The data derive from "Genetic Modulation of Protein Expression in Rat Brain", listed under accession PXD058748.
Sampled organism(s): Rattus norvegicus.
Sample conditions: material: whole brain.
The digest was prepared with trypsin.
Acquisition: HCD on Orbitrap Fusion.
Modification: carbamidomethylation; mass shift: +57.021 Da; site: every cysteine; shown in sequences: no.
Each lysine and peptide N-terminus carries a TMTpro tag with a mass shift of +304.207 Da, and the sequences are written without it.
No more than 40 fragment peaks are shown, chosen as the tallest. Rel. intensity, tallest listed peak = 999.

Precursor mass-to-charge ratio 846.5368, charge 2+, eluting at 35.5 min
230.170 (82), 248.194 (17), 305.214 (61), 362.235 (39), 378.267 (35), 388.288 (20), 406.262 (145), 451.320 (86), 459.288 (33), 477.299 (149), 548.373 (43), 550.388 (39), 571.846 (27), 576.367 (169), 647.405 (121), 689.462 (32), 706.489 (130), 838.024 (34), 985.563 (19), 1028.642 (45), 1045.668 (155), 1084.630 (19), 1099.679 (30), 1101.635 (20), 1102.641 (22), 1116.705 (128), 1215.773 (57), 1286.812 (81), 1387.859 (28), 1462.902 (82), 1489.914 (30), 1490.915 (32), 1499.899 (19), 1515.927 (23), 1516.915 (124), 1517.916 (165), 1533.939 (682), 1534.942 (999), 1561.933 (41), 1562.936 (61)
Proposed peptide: TAVAPIERVK (0.99)
Calculated monoisotopic mass: 1691.0591 Da
Error: -0.0 ppm
Backbone bonds with an ion: 7 of 9
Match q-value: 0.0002
Neutral mass: 1691.059 Da
Residues whose order the peaks leave open: P5-E7
Annotated peaks: b3 576.367; y6 1045.668; b2 477.299; b1 406.262; y3 706.489; y7 1116.705; b4 647.405; y1 451.320; y9 1286.812; intact tag 305.214; y8 1215.773; y6-NH3 1028.642; a3 548.373; y2 550.388; a1 378.267; precursor-NH3 2+ 838.024; b2-H2O 459.288; y3-NH3 689.462; y7-NH3 1099.679; b8 2+ 571.846